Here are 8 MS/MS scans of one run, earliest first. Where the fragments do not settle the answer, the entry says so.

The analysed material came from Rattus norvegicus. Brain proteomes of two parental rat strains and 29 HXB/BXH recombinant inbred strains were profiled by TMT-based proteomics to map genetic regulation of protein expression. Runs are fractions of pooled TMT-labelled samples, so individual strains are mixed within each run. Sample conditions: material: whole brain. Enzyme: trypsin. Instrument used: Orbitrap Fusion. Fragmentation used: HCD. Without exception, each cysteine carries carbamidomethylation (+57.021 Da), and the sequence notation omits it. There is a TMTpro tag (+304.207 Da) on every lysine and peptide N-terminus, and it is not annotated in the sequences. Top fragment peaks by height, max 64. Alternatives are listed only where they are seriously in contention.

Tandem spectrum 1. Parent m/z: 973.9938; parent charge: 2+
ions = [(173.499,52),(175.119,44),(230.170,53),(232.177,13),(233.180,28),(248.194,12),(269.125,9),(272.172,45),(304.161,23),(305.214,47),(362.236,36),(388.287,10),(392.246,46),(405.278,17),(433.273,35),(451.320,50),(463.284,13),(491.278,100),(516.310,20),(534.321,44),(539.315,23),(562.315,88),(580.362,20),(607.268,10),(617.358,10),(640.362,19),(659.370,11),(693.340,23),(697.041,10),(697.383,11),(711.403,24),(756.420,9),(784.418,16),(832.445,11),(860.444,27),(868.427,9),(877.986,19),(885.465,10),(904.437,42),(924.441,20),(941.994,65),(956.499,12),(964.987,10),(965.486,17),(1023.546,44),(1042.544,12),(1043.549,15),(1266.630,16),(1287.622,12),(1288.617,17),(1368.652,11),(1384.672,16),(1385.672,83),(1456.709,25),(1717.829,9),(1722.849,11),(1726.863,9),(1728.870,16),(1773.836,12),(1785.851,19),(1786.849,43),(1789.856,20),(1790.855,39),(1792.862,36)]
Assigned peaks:
- 451.320: y(1) +K
- 580.362: y(2) +E
- 711.403: y(3) +M
- 1023.546: y(6) +PSQ
- 1266.630: y(9) +GGE
- 362.236: b(1) +G
- 433.273: b(2) +A
- 924.441: b(7)
- 516.310: b(3)-CH4SO
- 617.358: b(4)-CH4SO
- 860.444: b(7)-CH4SO
- 405.278: a(2)
- 941.994: parent-CH4SO²⁺
- 964.987: parent-H2O²⁺
- 965.486: parent-NH3²⁺
- 305.214: whole tag
Possible peptides:
1) GAM(ox)TGGEPSQMEK | favoured
2) GATM(ox)GGEPSQMEK | outside chance
Two adjacent residues could be the other way round.

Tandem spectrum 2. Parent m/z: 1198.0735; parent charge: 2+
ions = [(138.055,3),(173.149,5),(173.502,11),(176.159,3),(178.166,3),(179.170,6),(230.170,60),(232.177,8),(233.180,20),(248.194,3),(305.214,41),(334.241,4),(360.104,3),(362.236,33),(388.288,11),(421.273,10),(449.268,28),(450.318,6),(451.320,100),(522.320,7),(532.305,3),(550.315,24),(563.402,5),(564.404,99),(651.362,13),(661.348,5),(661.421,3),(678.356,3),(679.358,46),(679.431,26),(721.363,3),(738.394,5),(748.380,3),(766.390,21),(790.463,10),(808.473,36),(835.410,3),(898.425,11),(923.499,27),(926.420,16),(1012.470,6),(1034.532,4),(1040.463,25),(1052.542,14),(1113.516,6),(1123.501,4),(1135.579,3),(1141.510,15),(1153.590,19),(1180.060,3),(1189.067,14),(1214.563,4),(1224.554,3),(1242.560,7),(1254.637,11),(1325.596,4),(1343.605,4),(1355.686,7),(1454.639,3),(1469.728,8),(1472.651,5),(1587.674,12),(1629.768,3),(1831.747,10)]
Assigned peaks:
- 451.320: y(1) +K
- 564.404: y(2) +L
- 679.431: y(3) +D
- 808.473: y(4) +E
- 923.499: y(5) +D
- 1052.542: y(6) +E
- 1153.590: y(7) +T
- 1254.637: y(8) +T
- 1355.686: y(9) +T
- 1469.728: y(10) +N
- 1629.768: y(11) +C
- 362.236: b(1) +G
- 449.268: b(2) +S
- 550.315: b(3) +T
- 679.358: b(4) +E
- 766.390: b(5) +S
- 926.420: b(6) +C
- 1040.463: b(7) +N
- 1141.510: b(8) +T
- 1242.560: b(9) +T
- 1343.605: b(10) +T
- 1472.651: b(11) +E
- 1587.674: b(12) +D
- 1831.747: b(14) +ED
- 661.421: y(3)-H2O
- 790.463: y(4)-H2O
- 1034.532: y(6)-H2O
- 1135.579: y(7)-H2O
- 532.305: b(3)-H2O
- 661.348: b(4)-H2O
- 748.380: b(5)-H2O
- 1123.501: b(8)-H2O
- 1224.554: b(9)-H2O
- 1325.596: b(10)-H2O
- 1454.639: b(11)-H2O
- 334.241: a(1)
- 421.273: a(2)
- 522.320: a(3)
- 651.362: a(4)
- 738.394: a(5)
- 898.425: a(6)
- 1012.470: a(7)
- 1113.516: a(8)
- 1214.563: a(9)
- 1189.067: parent-H2O²⁺
- 360.104: int DED
- 305.214: whole tag
Possible peptides:
1) GSTESCNTTTEDEDLK | secure
Formula: C84[13C]14H161N21[15N]4O41S
Order not fixed by the main ion series: none

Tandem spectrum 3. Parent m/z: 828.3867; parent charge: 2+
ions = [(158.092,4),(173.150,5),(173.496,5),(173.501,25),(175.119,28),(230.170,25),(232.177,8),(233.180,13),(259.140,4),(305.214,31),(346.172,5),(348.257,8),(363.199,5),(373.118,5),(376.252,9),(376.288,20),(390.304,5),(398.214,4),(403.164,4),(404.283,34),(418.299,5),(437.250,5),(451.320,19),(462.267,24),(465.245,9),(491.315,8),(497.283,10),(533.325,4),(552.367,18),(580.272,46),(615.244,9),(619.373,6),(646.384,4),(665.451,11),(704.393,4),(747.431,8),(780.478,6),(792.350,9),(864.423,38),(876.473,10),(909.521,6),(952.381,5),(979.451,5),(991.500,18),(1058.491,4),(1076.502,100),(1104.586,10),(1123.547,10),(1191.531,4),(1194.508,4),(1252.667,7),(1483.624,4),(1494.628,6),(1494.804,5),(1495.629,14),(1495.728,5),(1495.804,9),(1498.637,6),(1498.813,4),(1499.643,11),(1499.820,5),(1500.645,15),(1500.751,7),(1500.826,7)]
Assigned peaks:
- 175.119: y(1) +R
- 363.199: y(3) +ST
- 462.267: y(4) +V
- 704.393: y(6) +LE
- 864.423: y(7) +C
- 979.451: y(8) +D
- 1076.502: y(9) +P
- 1191.531: y(10) +D
- 465.245: b(1) +C
- 580.272: b(2) +D
- 792.350: b(4) +PD
- 952.381: b(5) +C
- 1194.508: b(7) +LE
- 158.092: y(1)-NH3
- 259.140: y(2)-NH3
- 346.172: y(3)-NH3
- 1058.491: y(9)-H2O
- 437.250: a(1)
- 373.118: int PDC
- 403.164: int CLE
- 615.244: int PDCLE
- 305.214: whole tag
Possible peptides:
1) CDPDCLEVSTR | secure
Formula: C60[13C]7H111N17[15N]2O25S2
Organism: Rattus norvegicus
Order not fixed by the main ion series: L6-E7, S9-T10
Looks chimeric with: VSQQEDITK (2+), giving y(1) 451.320, b(2) 491.315, y(2) 552.367, b(3) 619.373, y(3) 665.451, b(4) 747.431, y(4) 780.478, b(5) 876.473, y(5) 909.521, b(6) 991.500, b(7) 1104.586, y(8) 1252.667

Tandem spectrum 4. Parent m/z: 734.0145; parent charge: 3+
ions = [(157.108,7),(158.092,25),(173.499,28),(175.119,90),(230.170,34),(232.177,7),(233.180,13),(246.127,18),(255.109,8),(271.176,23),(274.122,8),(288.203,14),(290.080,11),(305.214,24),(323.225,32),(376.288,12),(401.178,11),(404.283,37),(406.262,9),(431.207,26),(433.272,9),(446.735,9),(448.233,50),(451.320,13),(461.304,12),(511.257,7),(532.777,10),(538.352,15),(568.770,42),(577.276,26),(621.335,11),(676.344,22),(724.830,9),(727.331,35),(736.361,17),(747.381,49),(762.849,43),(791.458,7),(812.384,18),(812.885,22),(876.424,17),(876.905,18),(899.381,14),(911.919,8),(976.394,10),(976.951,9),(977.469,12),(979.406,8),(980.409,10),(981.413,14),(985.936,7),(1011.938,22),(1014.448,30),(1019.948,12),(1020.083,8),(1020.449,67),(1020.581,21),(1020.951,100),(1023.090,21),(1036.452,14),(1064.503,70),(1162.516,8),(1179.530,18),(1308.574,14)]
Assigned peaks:
- 175.119: y(1) +R
- 288.203: y(2) +L
- 448.233: y(3) +C
- 577.276: y(4) +E
- 676.344: y(5) +V
- 747.381: y(6) +A
- 876.424: y(7) +E
- 977.469: y(8) +T
- 1064.503: y(9) +S
- 1179.530: y(10) +D
- 1308.574: y(11) +E
- 404.283: b(1) +V
- 461.304: b(2) +G
- 621.335: b(3) +C
- 736.361: b(4) +D
- 446.735: b(5)²⁺ +R
- 511.257: b(6)²⁺ +E
- 568.770: b(7)²⁺ +D
- 727.331: b(10)²⁺ +STE
- 762.849: b(11)²⁺ +A
- 812.384: b(12)²⁺ +V
- 876.905: b(13)²⁺ +E
- 157.108: y(1)-H2O
- 158.092: y(1)-NH3
- 271.176: y(2)-NH3
- 431.207: y(3)-NH3
- 376.288: a(1)
- 246.127: int CL-CO
- 274.122: int CL
- 290.080: int EC
- 401.178: int DRE
- 305.214: whole tag
- 812.885: b(12)²⁺ M+1
Possible peptides:
1) VGCDREDSTEAVECLR | secure
Formula: C81[13C]7H147N25[15N]2O34S2
Organism: Rattus norvegicus
Order not fixed by the main ion series: none

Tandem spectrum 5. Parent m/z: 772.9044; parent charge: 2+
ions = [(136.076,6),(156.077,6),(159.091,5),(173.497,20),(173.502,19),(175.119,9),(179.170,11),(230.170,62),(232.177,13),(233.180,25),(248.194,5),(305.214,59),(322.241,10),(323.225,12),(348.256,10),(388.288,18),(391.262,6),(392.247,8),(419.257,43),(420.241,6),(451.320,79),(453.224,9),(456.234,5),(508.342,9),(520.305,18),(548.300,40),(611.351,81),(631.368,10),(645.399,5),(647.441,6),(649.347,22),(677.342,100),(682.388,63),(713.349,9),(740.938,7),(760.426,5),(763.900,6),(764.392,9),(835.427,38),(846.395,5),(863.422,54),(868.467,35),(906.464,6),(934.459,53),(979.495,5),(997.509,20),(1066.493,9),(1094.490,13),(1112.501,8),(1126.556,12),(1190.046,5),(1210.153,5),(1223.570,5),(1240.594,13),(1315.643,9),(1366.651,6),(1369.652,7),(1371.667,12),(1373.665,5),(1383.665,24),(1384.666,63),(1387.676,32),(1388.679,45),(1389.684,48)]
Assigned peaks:
- 451.320: y(1) +K
- 611.351: y(2) +C
- 682.388: y(3) +A
- 868.467: y(4) +W
- 997.509: y(5) +E
- 1126.556: y(6) +E
- 419.257: b(1) +N
- 548.300: b(2) +E
- 677.342: b(3) +E
- 863.422: b(4) +W
- 934.459: b(5) +A
- 1094.490: b(6) +C
- 979.495: y(5)-H2O
- 846.395: b(4)-NH3
- 391.262: a(1)
- 520.305: a(2)
- 649.347: a(3)
- 835.427: a(4)
- 906.464: a(5)
- 1066.493: a(6)
- 763.900: parent-H2O²⁺
- 764.392: parent-NH3²⁺
- 159.091: immonium W
- 305.214: whole tag
Possible peptides:
1) NEEWACK | secure
Formula: C55[13C]14H107N13[15N]4O20S
Organism: Rattus norvegicus
Order not fixed by the main ion series: none

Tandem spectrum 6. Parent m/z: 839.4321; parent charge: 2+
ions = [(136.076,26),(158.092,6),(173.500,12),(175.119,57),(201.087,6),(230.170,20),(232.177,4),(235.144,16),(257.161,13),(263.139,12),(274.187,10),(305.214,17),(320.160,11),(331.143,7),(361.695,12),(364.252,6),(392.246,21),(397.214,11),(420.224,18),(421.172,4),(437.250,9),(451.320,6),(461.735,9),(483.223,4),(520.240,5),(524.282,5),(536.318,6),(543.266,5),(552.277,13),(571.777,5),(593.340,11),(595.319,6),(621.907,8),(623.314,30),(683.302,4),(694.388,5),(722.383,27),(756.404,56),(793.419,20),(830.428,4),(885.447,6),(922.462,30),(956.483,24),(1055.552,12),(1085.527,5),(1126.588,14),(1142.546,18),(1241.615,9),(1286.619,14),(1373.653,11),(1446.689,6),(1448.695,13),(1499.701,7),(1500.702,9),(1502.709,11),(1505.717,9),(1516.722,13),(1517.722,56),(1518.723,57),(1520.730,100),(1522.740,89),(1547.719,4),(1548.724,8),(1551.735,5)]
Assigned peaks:
- 175.119: y(1) +R
- 274.187: y(2) +V
- 437.250: y(3) +Y
- 536.318: y(4) +V
- 593.340: y(5) +G
- 756.404: y(6) +Y
- 885.447: y(7) +E
- 956.483: y(8) +A
- 1055.552: y(9) +V
- 1126.588: y(10) +A
- 1286.619: y(11) +C
- 392.246: b(1) +S
- 552.277: b(2) +C
- 623.314: b(3) +A
- 722.383: b(4) +V
- 793.419: b(5) +A
- 922.462: b(6) +E
- 1085.527: b(7) +Y
- 1142.546: b(8) +G
- 1241.615: b(9) +V
- 158.092: y(1)-NH3
- 257.161: y(2)-NH3
- 420.224: y(3)-NH3
- 364.252: a(1)
- 524.282: a(2)
- 595.319: a(3)
- 694.388: a(4)
- 830.428: parent-H2O²⁺
- 201.087: int AE
- 235.144: int VY-CO
- 263.139: int VY
- 320.160: int YGV
- 331.143: int CAV
- 421.172: int AEYG
- 483.223: int YGVY
- 136.076: immonium Y
- 305.214: whole tag
Possible peptides:
1) SCAVAEYGVYVR | secure
Formula: C68[13C]7H117N17[15N]2O22S
Organism: Rattus norvegicus
Order not fixed by the main ion series: none

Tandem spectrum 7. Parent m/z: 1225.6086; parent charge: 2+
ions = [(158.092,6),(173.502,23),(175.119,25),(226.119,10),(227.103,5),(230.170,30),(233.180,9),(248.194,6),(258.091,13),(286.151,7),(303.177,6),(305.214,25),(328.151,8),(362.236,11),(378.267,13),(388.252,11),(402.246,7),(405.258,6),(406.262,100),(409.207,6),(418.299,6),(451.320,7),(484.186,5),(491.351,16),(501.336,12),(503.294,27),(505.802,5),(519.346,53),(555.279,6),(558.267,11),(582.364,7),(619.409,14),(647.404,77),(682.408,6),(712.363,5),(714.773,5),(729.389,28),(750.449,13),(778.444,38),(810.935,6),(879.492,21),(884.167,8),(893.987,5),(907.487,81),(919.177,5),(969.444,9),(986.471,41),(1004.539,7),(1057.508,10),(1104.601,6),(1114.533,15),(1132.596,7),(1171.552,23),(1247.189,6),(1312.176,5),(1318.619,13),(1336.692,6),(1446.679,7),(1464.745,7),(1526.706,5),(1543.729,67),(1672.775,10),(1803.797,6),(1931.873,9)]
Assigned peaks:
- 175.119: y(1) +R
- 303.177: y(2) +Q
- 402.246: y(3) +V
- 503.294: y(4) +T
- 729.389: y(6) +PE
- 986.471: y(8) +PC
- 1057.508: y(9) +A
- 1114.533: y(10) +G
- 1171.552: y(11) +G
- 1318.619: y(12) +F
- 1446.679: y(13) +Q
- 1543.729: y(14) +P
- 1672.775: y(15) +E
- 1931.873: y(17) +QM
- 406.262: b(1) +T
- 519.346: b(2) +I
- 647.404: b(3) +Q
- 778.444: b(4) +M
- 907.487: b(5) +E
- 1004.539: b(6) +P
- 1132.596: b(7) +Q
- 1336.692: b(9) +FG
- 1464.745: b(11) +GA
- 158.092: y(1)-NH3
- 286.151: y(2)-NH3
- 712.363: y(6)-NH3
- 969.444: y(8)-NH3
- 1526.706: y(14)-NH3
- 501.336: b(2)-H2O
- 378.267: a(1)
- 491.351: a(2)
- 619.409: a(3)
- 750.449: a(4)
- 879.492: a(5)
- 1104.601: a(7)
- 226.119: int PQ
- 227.103: int EP
- 258.091: int PC
- 328.151: int PET
- 484.186: int PCPE
- 555.279: int PETVQ
- 558.267: int PQFGGA
- 305.214: whole tag
Possible peptides:
1) TIQMEPQFGGAPCPETVQR | secure
Formula: C99[13C]7H169N27[15N]2O33S2
Order not fixed by the main ion series: P12-C13, P14-E15

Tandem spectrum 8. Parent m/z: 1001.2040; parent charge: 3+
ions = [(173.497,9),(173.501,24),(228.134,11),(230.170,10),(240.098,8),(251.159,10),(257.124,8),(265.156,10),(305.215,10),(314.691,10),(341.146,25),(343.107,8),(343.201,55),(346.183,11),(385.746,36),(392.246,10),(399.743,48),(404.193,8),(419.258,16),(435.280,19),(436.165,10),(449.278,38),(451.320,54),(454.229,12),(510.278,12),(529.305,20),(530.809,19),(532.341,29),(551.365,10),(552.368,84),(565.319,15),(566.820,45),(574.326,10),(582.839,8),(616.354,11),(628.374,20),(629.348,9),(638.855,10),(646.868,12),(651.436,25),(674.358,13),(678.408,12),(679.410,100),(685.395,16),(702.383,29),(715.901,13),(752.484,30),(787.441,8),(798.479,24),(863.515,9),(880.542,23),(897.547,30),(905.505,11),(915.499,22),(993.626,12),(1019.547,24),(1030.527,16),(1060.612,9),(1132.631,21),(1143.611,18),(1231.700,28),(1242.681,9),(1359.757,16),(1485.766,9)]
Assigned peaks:
- 346.183: y(3) +NGR
- 674.358: y(6) +TNL
- 787.441: y(7) +L
- 915.499: y(8) +Q
- 1030.527: y(9) +D
- 1143.611: y(10) +L
- 1242.681: y(11) +V
- 1485.766: y(13) +NE
- 392.246: b(1) +S
- 529.305: b(2) +H
- 265.156: b(2)²⁺
- 628.374: b(3) +V
- 314.691: b(3)²⁺
- 685.395: b(4) +G
- 343.201: b(4)²⁺
- 798.479: b(5) +L
- 399.743: b(5)²⁺
- 897.547: b(6) +V
- 449.278: b(6)²⁺
- 1060.612: b(7) +Y
- 530.809: b(7)²⁺
- 574.326: b(8)²⁺ +S
- 702.383: b(10)²⁺ +QQ
- 565.319: b(8)-H2O²⁺
- 629.348: b(9)-H2O²⁺
- 305.215: whole tag
Possible peptides:
1) SHVGLVYSQQINEVLDQLTNLNGR | secure
Formula: C124[13C]7H214N36[15N]2O42
Organism: Rattus norvegicus
Order not fixed by the main ion series: N12-E13, T19-L21, N22-R24